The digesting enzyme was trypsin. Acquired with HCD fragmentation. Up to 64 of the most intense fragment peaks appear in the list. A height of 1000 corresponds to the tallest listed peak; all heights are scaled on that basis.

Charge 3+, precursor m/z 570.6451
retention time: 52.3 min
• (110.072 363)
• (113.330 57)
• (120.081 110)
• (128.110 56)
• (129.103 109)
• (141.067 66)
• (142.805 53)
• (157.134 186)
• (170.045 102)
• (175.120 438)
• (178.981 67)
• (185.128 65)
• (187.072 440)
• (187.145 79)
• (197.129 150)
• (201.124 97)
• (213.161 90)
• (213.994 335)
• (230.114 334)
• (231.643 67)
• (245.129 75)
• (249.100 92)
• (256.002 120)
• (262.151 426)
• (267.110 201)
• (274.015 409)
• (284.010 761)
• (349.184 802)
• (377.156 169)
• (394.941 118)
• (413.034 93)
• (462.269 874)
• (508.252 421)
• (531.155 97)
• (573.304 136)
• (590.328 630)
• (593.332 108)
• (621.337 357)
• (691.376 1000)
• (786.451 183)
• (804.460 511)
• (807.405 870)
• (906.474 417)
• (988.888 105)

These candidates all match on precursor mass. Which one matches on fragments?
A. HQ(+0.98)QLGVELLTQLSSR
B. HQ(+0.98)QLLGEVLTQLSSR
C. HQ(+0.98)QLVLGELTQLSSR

B fits best.

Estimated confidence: 98%
Annotation: 691.376 (y6+); 462.269 (y4+); 807.405 (b7+); 349.184 (y3+); 590.328 (y5+); 804.460 (y7+); 187.072 (internal GE); 175.120 (y1+); 262.151 (y2+); 508.252 (b4+); 906.474 (b8+); 110.072 (Imm-H); 621.337 (b5+); 230.114 (internal TQ); 267.110 (b2+); 786.451 (y7-H2O+); 377.156 (b3-H2O+); 573.304 (y5-NH3+); 593.332 (y11-NH3++); 201.124 (internal LS); 249.100 (b2-H2O+); 213.161 (internal VL); 245.129 (y2-NH3+)